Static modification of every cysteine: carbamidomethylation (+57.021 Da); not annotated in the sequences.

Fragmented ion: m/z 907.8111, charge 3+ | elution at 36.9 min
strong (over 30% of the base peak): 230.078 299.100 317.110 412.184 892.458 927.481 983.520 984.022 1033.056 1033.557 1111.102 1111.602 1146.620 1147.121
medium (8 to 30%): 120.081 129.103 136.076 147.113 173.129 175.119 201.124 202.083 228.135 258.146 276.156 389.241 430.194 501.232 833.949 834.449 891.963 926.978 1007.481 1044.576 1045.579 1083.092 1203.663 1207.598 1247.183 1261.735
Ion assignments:
Imm-F	120.081
y1-18	129.103
Imm-Y	136.076
y1	147.113
int SL-28	173.129
int SL	201.124
a2	202.083
int AGV	228.135
b2	230.078
y2-18	258.146
y2	276.156
b3-18	299.100
b3	317.110
y3	389.241
b4-18	412.184
b4	430.194
b5	501.232
y14^2	833.949
y14^2 isotope	834.449
y16^2	926.978
y16^2 isotope	927.481
y17^2	983.520
y17^2 isotope	984.022
y18^2	1033.056
y18^2 isotope	1033.557
y20^2	1111.102
y20^2 isotope	1111.602
y21^2	1146.620
y21^2 isotope	1147.121
Best hit: NDSLAGVVIADNEYPSRVAFTLLEK
Confidence: fairly high
Error: +3.4 ppm; Intensity explained: 84%; Bond coverage: 11 of 24; Protein match: Synaptobrevin homolog YKT6 (YKT6, O15498); Taxon: Homo sapiens; Observed mass: 2720.411 Da

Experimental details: The analysed material came from Homo sapiens. Experimental condition: clinical group: histologically normal; time: fetal; material: ovary; extract: basic reversed-phase peptide fractionation; method: basic reversed-phase fractionation, LTQ Orbitrap Velos; fraction: 15. Enzyme: trypsin. Ions fragmented via HCD.